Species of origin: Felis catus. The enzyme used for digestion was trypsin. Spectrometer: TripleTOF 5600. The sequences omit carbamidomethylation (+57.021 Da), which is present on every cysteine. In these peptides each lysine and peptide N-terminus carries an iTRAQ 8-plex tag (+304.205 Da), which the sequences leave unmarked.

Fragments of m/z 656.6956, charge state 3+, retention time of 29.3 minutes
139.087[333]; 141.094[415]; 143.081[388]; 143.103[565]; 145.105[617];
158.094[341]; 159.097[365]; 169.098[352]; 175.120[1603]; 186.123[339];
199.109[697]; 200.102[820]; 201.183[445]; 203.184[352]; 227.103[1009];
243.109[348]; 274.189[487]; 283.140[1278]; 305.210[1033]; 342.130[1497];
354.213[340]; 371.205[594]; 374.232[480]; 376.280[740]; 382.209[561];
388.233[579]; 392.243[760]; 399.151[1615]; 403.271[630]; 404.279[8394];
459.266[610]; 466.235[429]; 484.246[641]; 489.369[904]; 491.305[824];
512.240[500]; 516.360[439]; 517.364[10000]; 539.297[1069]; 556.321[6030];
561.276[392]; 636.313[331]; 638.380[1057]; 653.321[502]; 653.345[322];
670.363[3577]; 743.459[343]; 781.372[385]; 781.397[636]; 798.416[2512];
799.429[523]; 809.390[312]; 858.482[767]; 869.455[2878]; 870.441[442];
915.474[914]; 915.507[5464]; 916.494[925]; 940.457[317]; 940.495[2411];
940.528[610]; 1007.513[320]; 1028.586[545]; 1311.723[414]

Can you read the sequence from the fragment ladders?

For the precursor at m/z 656.6956 in charge state 3+, the neutral mass is 1967.065 Da.

The y ladder begins at 19.018 (water plus a proton) and is read from the C-terminus:
y1 175.120: +156.102 = R
y2 274.189: +99.069 = V
y3 388.233: +114.044 = N
y4 459.266: +71.033 = A
y5 556.321: +97.055 = P
y6 670.363: +114.042 = N
y7 798.416: +128.053 = Q
y8 869.455: +71.039 = A
y9 940.495: +71.040 = A
Last y ion to MH+: 1027.58 = a gap of unknown composition

b ions in order from the N-terminus, measured from a proton (1.007):
b1 404.279: +403.272 = V with the terminal +304.21
b2 517.364: +113.085 = L/I
b4 743.459: +226.095 = possibly E + P
b5 858.482: +115.023 = D
b6 915.507: +57.025 = G
b7 1028.586: +113.079 = L/I

What the steps support is VL<226.095>DGLAAQNPANVR; they leave the rest open. Each L may be isoleucine.

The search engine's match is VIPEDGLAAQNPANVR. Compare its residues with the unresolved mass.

- PE: calculated 226.095, observed 226.095
Peptide mass: 1967.074 Da (calculated).

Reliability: 99%
Identified fragments:
143.08: internal-AA
158.09: y1-NH3
169.10: internal-PA
175.12: y1
199.11: internal-PE-CO
200.10: internal-AQ
227.10: internal-PE
243.11: internal-QN
274.19: y2
283.14: internal-NPA
305.21: tag ion
342.13: internal-PED
371.21: y3-NH3
376.28: a1
382.21: internal-PANV
388.23: y3
399.15: internal-PEDG
404.28: b1
459.27: y4
489.37: a2
517.36: b2
539.30: y5-NH3
556.32: y5
653.35: y6-NH3
670.36: y6
743.46: b4
781.40: y7-NH3
798.42: y7
858.48: b5
869.46: y8
915.51: b6
940.50: y9
1028.59: b7